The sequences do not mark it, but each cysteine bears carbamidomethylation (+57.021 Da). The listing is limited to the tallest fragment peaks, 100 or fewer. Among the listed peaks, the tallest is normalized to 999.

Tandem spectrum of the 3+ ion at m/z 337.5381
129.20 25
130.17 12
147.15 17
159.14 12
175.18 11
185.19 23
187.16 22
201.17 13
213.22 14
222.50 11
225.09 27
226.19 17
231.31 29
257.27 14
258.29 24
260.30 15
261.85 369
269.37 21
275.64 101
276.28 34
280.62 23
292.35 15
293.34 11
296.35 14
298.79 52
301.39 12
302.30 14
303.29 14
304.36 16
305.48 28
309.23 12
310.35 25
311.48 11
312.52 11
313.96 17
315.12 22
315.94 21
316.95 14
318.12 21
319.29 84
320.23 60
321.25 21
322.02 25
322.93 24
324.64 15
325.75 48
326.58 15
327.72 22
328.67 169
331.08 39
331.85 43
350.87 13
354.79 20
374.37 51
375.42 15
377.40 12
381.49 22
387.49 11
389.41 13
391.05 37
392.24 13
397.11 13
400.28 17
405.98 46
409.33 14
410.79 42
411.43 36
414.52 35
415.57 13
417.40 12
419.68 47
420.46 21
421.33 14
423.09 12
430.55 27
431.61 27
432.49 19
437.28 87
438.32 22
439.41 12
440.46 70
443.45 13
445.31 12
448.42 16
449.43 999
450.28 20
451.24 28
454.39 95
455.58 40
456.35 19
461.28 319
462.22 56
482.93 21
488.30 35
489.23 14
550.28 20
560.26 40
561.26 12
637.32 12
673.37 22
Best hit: LSHIVSVQK
Match probability: 99%
Formula: C45H79N13O13
Monoisotopic mass: 1009.5920 Da
Mass error: +0.4 ppm
Intensity explained: 42%
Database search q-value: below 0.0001
Fragment annotation:
b5++	275.64
b6++	319.29
y6-H2O++ or y6-NH3++	328.67
y3	374.37
y3 isotope	375.42
y8++	449.43
b4	451.24
y4	461.28
y4 isotope	462.22

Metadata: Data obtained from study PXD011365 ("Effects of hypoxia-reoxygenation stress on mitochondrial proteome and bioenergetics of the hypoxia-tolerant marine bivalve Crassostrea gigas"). Source species: Magallana gigas. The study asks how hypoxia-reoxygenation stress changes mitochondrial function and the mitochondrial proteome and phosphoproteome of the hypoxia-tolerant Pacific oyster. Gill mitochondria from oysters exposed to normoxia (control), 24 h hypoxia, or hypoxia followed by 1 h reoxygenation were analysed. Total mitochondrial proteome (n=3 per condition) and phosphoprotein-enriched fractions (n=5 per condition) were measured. The digestion used trypsin. Fragments were measured at unit resolution, so match them within 0.5 m/z.